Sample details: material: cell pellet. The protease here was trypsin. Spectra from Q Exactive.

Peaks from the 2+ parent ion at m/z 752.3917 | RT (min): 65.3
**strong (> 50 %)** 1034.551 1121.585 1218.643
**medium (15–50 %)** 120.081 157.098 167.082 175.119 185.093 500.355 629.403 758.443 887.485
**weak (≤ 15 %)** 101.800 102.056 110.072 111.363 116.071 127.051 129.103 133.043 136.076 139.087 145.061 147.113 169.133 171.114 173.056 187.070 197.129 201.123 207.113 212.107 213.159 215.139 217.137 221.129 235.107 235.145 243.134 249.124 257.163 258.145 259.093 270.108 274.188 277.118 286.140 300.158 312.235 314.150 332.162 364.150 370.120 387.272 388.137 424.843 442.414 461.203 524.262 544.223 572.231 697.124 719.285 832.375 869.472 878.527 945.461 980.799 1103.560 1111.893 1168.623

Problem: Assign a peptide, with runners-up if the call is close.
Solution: GDIPSFEEELLVR
Match confidence: 99%

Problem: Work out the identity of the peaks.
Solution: y(9) 1121.585; y(10) 1218.643; y(8) 1034.551; y(7) 887.485; y(6) 758.443; y(1) 175.119; internal-PS-CO 157.098; F immonium 120.081; internal-PS 185.093; y(5) 629.403; internal-PS-H2O 167.082; y(4) 500.355; internal-SF-CO 207.113; y(3) 387.272; internal-PSF-H2O 314.150; y(2) 274.188; internal-FE 277.118; internal-PSFE 461.203; y(7)-H2O 869.472; b(2) 173.056; internal-EE 259.093; internal-PSF 332.162; internal-FE-CO 249.124; internal-SF 235.107; internal-EEE 388.137; E immonium 102.056; internal-PSFEEE 719.285; a(3) 258.145; y(2)-NH3 257.163; internal-EL-CO 215.139; a(2) 145.061; internal-EL 243.134; b(3) 286.140; internal-LV 213.159; internal-SFE 364.150